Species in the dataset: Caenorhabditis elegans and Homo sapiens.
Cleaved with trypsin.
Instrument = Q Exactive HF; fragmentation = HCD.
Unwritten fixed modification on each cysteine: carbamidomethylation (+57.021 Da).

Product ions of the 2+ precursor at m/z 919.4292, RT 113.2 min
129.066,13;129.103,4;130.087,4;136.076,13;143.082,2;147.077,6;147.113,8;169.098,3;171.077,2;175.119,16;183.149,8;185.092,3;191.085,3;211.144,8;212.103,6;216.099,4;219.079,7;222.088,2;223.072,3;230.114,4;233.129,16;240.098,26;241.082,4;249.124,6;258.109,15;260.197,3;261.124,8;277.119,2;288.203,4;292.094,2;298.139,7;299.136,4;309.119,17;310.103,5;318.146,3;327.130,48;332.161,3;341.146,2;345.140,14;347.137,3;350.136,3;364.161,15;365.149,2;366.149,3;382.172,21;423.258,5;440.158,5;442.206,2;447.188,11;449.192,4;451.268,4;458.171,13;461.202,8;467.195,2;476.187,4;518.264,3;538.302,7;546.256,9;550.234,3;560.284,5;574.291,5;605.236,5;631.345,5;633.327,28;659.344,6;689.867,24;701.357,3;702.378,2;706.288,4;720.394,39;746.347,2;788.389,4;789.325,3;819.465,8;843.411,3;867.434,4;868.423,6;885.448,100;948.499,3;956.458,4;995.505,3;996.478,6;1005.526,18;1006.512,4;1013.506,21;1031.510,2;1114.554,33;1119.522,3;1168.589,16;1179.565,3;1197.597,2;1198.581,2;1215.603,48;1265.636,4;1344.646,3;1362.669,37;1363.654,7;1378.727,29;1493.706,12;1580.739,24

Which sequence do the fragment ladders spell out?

Neutral precursor mass: 1836.844 Da, from m/z 919.4292 at charge 2+.

y series, reading in from the C-terminus, initial value water plus a proton (19.018):
y1 175.119: +156.101 = R
y2 288.203: +113.084 = L/I
y3 451.268: +163.065 = Y
y4 538.302: +87.034 = S
y5 701.357: +163.055 = Y
y6 788.389: +87.032 = S
y7 885.448: +97.059 = P
y8 1013.506: +128.058 = Q
y9 1114.554: +101.048 = T
y10 1215.603: +101.049 = T
y11 1362.669: +147.066 = F
y12 1493.706: +131.037 = M
y13 1580.739: +87.033 = S
Step from the final y ion to the whole peptide (MH+): 257.11 = perhaps A + W, or E + Q (order unknown)

With a proton (1.007) as the starting point, the b ladder from the N-terminus reads:
b2 258.109: +257.102 = perhaps A + W, or C(+57.02) + P, or E + Q (order unknown)
b3 345.140: +87.031 = S
b4 476.187: +131.047 = M

So far the sequence reads {257.102}SMFTTQPSYSYLR, with masses in place of the unread parts. L stands for leucine or isoleucine, which have the same mass.

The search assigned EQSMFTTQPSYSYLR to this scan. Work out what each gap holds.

257.102 = EQ (calculated 257.101)
The whole peptide comes to 1836.835 Da, against 1836.844 measured.

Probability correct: 99%
Ion assignments: 136.08 [immonium Y] | 175.12 [y1] | 185.09 [int(PS)] | 191.09 [int(SM-CO)] | 216.10 [int(QS)] | 219.08 [int(SM)] | 230.11 [a2] | 240.10 [b2-H2O] | 241.08 [b2-NH3] | 249.12 [int(FT)] | 258.11 [b2] | 288.20 [y2] | 327.13 [b3-H2O] | 345.14 [b3] | 347.14 [int(QSM)] | 366.15 [int(SMF)] | 451.27 [y3] | 458.17 [b4-H2O] | 467.20 [int(SMFT)] | 476.19 [b4] | 538.30 [y4] | 605.24 [b5-H2O] | 701.36 [y5] | 706.29 [b6-H2O] | 788.39 [y6] | 867.43 [y7-H2O] | 868.42 [y7-NH3] | 885.45 [y7] | 995.51 [y8-H2O] | 996.48 [y8-NH3] | 1013.51 [y8] | 1114.55 [y9] | 1197.60 [y10-H2O] | 1198.58 [y10-NH3] | 1215.60 [y10] | 1344.65 [y11-H2O] | 1362.67 [y11] | 1493.71 [y12] | 1580.74 [y13]